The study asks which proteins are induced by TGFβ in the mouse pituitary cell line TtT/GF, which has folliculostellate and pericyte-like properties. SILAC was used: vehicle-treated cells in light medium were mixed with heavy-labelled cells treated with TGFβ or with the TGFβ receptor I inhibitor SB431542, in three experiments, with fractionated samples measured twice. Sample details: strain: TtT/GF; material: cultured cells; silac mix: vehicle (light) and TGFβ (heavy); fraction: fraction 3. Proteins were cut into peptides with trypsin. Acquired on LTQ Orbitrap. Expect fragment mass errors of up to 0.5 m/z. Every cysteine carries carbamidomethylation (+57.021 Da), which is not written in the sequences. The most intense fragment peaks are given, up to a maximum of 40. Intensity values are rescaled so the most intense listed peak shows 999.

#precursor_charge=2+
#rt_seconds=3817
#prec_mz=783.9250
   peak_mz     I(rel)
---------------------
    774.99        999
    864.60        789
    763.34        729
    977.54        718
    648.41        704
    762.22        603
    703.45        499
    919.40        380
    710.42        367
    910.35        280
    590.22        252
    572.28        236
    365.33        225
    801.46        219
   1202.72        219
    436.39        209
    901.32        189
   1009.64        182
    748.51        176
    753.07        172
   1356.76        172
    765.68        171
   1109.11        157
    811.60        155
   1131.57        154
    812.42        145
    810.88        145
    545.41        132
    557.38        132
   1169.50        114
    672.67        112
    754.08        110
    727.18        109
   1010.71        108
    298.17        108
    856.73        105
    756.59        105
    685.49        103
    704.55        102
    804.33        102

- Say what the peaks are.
  774.99 (precursor-H2O++), 864.60 (y8), 763.34 (y7), 977.54 (y9), 648.41 (y6), 703.45 (b6), 919.40 (b8), 590.22 (b5), 572.28 (b5-H2O), 365.33 (y3), 1202.72 (b11), 436.39 (y4), 1131.57 (b10), 685.49 (b6-H2O), 704.55 (b6 isotope), 804.33 (b7)

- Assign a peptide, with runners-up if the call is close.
  LYTLVLTDPDAPSR(+6)
Estimated probability: 99%